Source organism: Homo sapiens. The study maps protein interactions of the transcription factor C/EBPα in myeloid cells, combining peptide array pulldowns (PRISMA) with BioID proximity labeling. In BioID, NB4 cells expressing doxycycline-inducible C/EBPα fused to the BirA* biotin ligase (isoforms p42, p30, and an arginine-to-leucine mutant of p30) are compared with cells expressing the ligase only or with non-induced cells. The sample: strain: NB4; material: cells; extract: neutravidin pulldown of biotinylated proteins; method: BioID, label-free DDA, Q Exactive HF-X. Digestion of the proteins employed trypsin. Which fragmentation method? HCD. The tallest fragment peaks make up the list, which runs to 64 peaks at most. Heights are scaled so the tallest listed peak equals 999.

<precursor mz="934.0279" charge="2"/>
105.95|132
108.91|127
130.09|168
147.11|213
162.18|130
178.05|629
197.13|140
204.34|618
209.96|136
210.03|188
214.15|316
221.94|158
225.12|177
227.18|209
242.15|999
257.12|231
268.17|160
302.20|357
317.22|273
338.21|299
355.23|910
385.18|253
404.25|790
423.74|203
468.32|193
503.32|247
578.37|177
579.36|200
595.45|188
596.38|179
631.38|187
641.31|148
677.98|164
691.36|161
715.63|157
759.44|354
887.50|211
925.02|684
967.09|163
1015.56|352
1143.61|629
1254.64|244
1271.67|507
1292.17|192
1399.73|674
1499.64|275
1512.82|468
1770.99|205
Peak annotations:
- y_1-NH3, 130.09
- y_1, 147.11
- a_2, 214.15
- b_2-NH3, 225.12
- internal LL, 227.18
- b_2, 242.15
- internal QQ, 257.12
- y_3, 317.22
- b_3-NH3, 338.21
- b_3, 355.23
- internal QQQ, 385.18
- y_4, 404.25
- b_4, 468.32
- y_5, 503.32
- b_5-H2O, 578.37
- b_5-NH3, 579.36
- b_5, 596.38
- y_6, 631.38
- y_12-H2O²⁺, 691.36
- y_7, 759.44
- y_8, 887.50
- p-H2O²⁺, 925.02
- y_9, 1015.56
- y_10, 1143.61
- y_11-NH3, 1254.64
- y_11, 1271.67
- y_12, 1399.73
- y_13, 1512.82
Possible sequences: {"QLLLQQQQQQQVSGLK": "near certain"}
Mods: none
Elemental formula: C80H139N25O26
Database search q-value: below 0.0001